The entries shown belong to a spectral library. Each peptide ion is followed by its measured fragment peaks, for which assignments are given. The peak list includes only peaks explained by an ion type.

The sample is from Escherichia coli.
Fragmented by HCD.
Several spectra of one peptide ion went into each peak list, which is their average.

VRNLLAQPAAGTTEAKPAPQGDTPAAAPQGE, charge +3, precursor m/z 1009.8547
```
283.143 (7) internal-PQG
315.133 (4) y3-H2O
333.143 (5) y3
412.184 (4) y4-H2O
413.169 (11) y4-NH3
430.196 (100) y4
501.233 (18) y5
566.260 (3) internal-PAPQGD
596.391 (6) b5
667.429 (8) b6
740.361 (8) y8
795.490 (36) b7
895.502 (3) b18²⁺
963.581 (6) b9
1034.619 (9) b10
1094.087 (8) b22²⁺
1135.605 (4) b23-H2O²⁺
1144.616 (9) b23²⁺
1192.684 (4) b12
1228.659 (5) b25²⁺
1238.577 (3) y13
1264.178 (11) b26²⁺
1290.686 (4) b27-H2O²⁺
1291.189 (8) b27-NH3²⁺
1293.731 (3) b13
1299.695 (33) b27²⁺
1406.675 (5) y15
1422.778 (7) b14
1493.805 (12) b15
1621.913 (8) b16
1790.007 (4) b18
```
ID confidence: 99%

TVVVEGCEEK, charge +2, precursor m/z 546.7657
```
102.055 (5) imm E
129.102 (19) y1-H2O
130.086 (4) y1-NH3
147.113 (8) y1
171.149 (14) internal-VV-CO
173.129 (100) a2
199.144 (6) internal-VV
201.123 (43) b2
229.118 (3) internal-VE
258.145 (9) y2-H2O
276.155 (7) y2
300.192 (6) b3
387.188 (5) y3-H2O
508.207 (3) y4
565.229 (13) y5
676.260 (6) y6-H2O
694.271 (16) y6
793.339 (14) y7
892.409 (16) y8
```
ID confidence: 99%

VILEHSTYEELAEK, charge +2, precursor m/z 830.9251
```
102.055 (11) imm E
110.072 (41) imm H
129.103 (35) y1-H2O
130.087 (28) y1-NH3
147.113 (49) y1
185.165 (90) a2
213.160 (100) b2
225.098 (9) internal-HS
249.098 (11) internal-EH-H2O
258.146 (38) y2-H2O
267.109 (13) internal-EH
276.156 (30) y2
326.244 (23) b3
347.193 (35) y3
380.193 (13) internal-LEH
460.277 (21) y4
564.352 (17) a5
592.344 (20) b5
594.780 (10) y10-H2O²⁺
603.786 (43) y10²⁺
659.304 (11) y11-H2O²⁺
668.307 (11) y11²⁺
679.377 (11) b6
718.362 (12) y6
724.849 (29) y12²⁺
725.351 (30) y12²⁺ 13C
781.393 (10) y13²⁺
781.895 (14) y13²⁺ 13C
821.919 (9) precursor-H2O²⁺
881.427 (19) y7
982.474 (26) y8
1069.506 (62) y9
1072.533 (18) b9
1201.576 (41) b10
1206.567 (39) y10
1314.656 (12) b11
1335.608 (20) y11
1448.688 (19) y12
1449.695 (22) y12 13C
```
ID confidence: 99%

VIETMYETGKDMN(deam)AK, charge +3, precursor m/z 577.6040
```
129.101 (15) y1-H2O
130.085 (8) y1-NH3
136.074 (17) imm Y
147.111 (16) y1
185.163 (100) a2
213.157 (25) b2
218.147 (46) y2
464.213 (12) y4
644.779 (12) y11²⁺
695.304 (20) y12²⁺
750.818 (21) y13-H2O²⁺
759.822 (28) y13²⁺
865.400 (19) y8
976.423 (8) y9-H2O
994.445 (18) y9
1157.506 (24) y10
```
ID confidence: 99%

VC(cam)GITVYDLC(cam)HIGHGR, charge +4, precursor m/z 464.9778
```
133.043 (14) imm C(cam)
136.076 (100) imm Y
175.119 (24) y1
232.140 (14) y2
254.150 (11) internal-GIT-H2O
260.106 (18) b2
272.160 (17) internal-GIT
317.128 (17) b3
331.143 (13) internal-C(cam)GI
369.199 (9) y3
426.220 (64) y4
513.248 (17) b5-H2O
532.756 (12) y9²⁺
539.305 (38) y5
614.288 (10) y10²⁺
676.364 (28) y6
836.395 (15) y7
```
ID confidence: 99%